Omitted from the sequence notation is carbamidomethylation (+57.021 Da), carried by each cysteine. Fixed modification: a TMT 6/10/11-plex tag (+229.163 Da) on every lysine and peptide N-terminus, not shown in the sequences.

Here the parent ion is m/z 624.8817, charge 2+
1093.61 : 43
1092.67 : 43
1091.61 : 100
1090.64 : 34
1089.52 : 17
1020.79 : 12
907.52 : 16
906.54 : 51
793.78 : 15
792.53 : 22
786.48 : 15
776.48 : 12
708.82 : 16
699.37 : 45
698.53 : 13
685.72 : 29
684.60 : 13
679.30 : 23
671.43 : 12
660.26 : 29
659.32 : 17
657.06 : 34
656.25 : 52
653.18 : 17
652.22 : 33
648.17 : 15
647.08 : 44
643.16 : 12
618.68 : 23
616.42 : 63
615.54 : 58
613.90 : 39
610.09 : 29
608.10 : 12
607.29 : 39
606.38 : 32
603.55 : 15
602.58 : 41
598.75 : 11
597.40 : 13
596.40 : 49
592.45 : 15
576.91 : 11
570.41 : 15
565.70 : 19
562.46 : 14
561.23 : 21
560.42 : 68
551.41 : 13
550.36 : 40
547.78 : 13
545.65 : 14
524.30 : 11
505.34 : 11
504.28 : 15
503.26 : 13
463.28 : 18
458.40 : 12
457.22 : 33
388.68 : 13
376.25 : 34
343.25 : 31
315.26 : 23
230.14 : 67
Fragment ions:
315.26,a1
343.25,b1
376.25,y1
457.22,b2
458.40,b2 13C
463.28,y2
550.36,y3
551.41,y3 13C
570.41,b3
615.54,parent-H2O^2
671.43,a4
679.30,y4
699.37,b4
786.48,b5
792.53,y5
906.54,y6
907.52,y6 13C
Peptide call: LNLESSK
Reliability: near certain, 98%
Could also be: none found
Formula: C49[13C]8H99N11[15N]2O17
Error: -0.2 ppm
Share of listed intensity explained: 27%
Bonds covered: 6 of 6
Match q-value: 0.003
Measured neutral mass: 1247.749 Da

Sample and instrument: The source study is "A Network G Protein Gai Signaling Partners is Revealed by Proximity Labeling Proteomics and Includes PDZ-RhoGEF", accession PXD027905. Sample source (organism): Homo sapiens. The proteins were cleaved with trypsin. Data were collected with CID fragmentation on Orbitrap Fusion. Fragment tolerance: 0.5 m/z.